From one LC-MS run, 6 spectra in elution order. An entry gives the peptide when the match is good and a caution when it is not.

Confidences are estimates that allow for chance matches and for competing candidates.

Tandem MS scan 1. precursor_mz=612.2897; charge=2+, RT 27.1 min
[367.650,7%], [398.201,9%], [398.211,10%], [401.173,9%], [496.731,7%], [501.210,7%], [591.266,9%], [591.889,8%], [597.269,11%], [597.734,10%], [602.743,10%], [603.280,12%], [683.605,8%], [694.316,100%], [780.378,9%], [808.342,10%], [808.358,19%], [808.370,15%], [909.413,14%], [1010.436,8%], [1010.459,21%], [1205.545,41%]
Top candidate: VNTTNPDGSYR, probability 99%
PTMs: none; Chemical formula: C50H78N16O20; Matched intensity: 54%; Protein match: Tail fiber protein (A0A6M4B7C7); Protein positions: 519-529; Specificity: one end was not made by the enzyme
Matched peaks: 597.269: y5+, 694.316: y6+, 808.358: y7+, 909.413: y8+, 1010.459: y9+, 496.731: y9-H2O++, 398.201: b4-H2O+, 603.280: precursor-H2O++

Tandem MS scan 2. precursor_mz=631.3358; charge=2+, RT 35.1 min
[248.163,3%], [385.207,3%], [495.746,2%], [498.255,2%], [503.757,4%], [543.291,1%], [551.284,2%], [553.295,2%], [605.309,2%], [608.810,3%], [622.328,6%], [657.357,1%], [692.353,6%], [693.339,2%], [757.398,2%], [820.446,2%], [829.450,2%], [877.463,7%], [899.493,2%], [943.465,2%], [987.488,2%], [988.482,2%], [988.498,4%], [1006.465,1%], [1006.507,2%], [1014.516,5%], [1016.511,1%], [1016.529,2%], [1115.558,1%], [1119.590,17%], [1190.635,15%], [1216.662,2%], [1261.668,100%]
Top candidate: AALEK[Carbamidomethyl]SLEDTK, probability 75%
Matched peaks: 248.163: y2+, 605.309: y5+, 692.353: y6+, 877.463: y7+, 1006.507: y8+, 503.757: y8++, 1119.590: y9+, 1190.635: y10+, 385.207: b4+, 657.357: b6+, 899.493: b8+, 1014.516: b9+, 1115.558: b10+, 988.498: y8-H2O+, 551.284: y9-H2O++, 553.295: b5-NH3+, 622.328: precursor-H2O++, 1261.668: precursor+

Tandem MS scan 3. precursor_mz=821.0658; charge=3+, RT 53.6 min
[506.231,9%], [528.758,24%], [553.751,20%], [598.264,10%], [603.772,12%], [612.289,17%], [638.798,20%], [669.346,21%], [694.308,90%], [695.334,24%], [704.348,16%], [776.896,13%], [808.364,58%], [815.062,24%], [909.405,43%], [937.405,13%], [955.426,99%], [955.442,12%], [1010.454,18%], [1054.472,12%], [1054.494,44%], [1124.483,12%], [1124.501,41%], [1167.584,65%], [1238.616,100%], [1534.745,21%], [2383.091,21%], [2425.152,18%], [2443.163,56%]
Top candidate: AQGVDANNNAVIAVNTTNPDGSYR, probability 90%
PTMs: none; Chemical formula: C101H161N33O39; Matched intensity: 62%; Protein match: Tail fiber protein (A0A6M4B7C7); Protein positions: 506-529; Specificity: one end was not made by the enzyme
Matched peaks: 808.364: y7+, 909.405: y8+, 1010.454: y9+, 1124.501: y10+, 612.289: y11++, 704.348: y13++, 955.426: b10+, 1054.494: b11+, 1167.584: b12+, 1238.616: b13+, 553.751: y10-H2O++, 603.772: y11-NH3++, 638.798: y12-H2O++, 815.062: precursor-H2O+++

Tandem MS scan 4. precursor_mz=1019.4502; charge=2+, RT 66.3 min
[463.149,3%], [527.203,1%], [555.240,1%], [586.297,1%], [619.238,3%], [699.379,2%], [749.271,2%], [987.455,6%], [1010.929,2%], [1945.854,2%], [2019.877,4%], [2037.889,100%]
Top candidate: M[Oxidation]AEN[Deamidated]GVEEFEWLHSSAGK, probability 55%
Matched peaks: 586.297: y6+, 699.379: y7+, 463.149: b4+, 619.238: b6+, 555.240: b6-CH4SO+, 1010.929: precursor-NH3++, 2037.889: precursor+

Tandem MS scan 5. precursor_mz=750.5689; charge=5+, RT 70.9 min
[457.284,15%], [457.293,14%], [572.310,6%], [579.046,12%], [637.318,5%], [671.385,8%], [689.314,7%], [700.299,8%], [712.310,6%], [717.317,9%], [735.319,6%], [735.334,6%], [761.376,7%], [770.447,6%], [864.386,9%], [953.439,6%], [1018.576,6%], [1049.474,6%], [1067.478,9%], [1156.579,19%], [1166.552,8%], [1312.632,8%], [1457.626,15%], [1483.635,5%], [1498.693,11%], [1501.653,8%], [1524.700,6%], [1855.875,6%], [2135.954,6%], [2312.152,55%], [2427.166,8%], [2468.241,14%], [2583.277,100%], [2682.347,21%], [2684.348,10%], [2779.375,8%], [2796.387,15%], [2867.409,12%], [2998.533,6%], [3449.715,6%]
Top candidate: LGNEGYTFANVN[Deamidated]GVPEAHDDDKTVSVTFVVDPGKR, probability 85%
PTMs: deamidation on N12; Chemical formula: C164H250N44O57; Matched intensity: 68%
Matched peaks: 457.284: y4+, 572.310: y5+, 671.385: y6+, 770.447: y7+, 1018.576: y9+, 2312.152: y21+, 1156.579: y21++, 2468.241: y23+, 2583.277: y24+, 2682.347: y25+, 2796.387: y26+, 2867.409: y27+, 735.334: b7+, 953.439: b9+, 1067.478: b10+, 1166.552: b11+, 2779.375: y26-NH3+, 717.317: b7-H2O+, 864.386: b8-H2O+, 1049.474: b10-H2O+

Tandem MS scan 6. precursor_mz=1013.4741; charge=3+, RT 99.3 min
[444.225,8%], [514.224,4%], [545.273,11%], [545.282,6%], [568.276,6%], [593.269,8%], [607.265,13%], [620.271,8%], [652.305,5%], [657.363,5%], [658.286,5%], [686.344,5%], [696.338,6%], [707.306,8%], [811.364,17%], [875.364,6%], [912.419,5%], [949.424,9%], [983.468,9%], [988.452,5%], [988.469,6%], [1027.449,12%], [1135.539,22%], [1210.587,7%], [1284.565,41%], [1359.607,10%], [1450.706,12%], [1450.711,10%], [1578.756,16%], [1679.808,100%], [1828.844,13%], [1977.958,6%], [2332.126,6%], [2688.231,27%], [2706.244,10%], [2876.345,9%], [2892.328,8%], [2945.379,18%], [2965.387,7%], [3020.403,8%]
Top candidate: TYGFLNDPNLPAFQTPPSQGWSTADWAG, probability 90%
PTMs: none; Chemical formula: C140H192N34O43; Matched intensity: 59%; Protein match: Capsid and scaffold protein (A0A6M4B771); Protein positions: 207-234; Specificity: one end was not made by the enzyme
Matched peaks: 620.271: y6+, 707.306: y7+, 1359.607: y13+, 696.338: b6+, 811.364: b7+, 1135.539: b10+, 1450.706: b13+, 1578.756: b14+, 1679.808: b15+, 2332.126: b21+, 2706.244: b25+, 2892.328: b26+, 875.364: y8-H2O+, 2688.231: b25-H2O+, 2945.379: b27-H2O+, 444.225: int. PAFQ, 545.273: int. PAFQT

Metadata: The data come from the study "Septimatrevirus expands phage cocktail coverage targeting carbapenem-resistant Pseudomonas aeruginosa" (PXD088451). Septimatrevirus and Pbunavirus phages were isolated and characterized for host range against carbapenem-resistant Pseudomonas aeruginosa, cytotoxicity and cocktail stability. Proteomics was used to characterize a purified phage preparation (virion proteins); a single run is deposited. For digestion, trypsin was used. Instrument for these spectra: timsTOF HT.